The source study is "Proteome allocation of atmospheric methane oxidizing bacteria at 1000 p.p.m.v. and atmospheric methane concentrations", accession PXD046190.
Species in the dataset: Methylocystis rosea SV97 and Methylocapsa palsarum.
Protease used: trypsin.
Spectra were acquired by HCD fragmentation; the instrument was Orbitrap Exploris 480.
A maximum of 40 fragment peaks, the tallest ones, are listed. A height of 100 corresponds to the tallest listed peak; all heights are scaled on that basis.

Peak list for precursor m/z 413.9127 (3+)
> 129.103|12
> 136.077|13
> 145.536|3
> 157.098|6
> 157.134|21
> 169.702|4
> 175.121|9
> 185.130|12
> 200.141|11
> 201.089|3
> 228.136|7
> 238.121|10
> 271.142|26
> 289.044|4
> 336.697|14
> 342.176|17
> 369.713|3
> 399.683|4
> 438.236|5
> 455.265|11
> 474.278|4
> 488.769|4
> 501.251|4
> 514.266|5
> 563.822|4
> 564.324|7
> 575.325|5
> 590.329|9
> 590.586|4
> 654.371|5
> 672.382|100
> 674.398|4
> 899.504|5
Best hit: IAGVNIPTNK(+57.02)R
ID confidence: likely
Observed mass: 1238.716 Da
Annotation:
> 129.103|12 int. GV-CO
> 136.077|13 ?
> 145.536|3 ?
> 157.098|6 int. GV
> 157.134|21 a2
> 169.702|4 ?
> 175.121|9 y1
> 185.130|12 b2
> 200.141|11 int. NI-CO
> 201.089|3 ?
> 228.136|7 int. NI
> 238.121|10 ?
> 271.142|26 int. GVN
> 289.044|4 ?
> 336.697|14 y5++
> 342.176|17 int. AGVN
> 369.713|3 ?
> 399.683|4 ?
> 438.236|5 b5-NH3
> 455.265|11 b5
> 474.278|4 y3
> 488.769|4 ?
> 501.251|4 ?
> 514.266|5 ?
> 563.822|4 y10++
> 564.324|7 ?
> 575.325|5 y4
> 590.329|9 ?
> 590.586|4 ?
> 654.371|5 y5-H2O
> 672.382|100 y5
> 674.398|4 ?
> 899.504|5 y7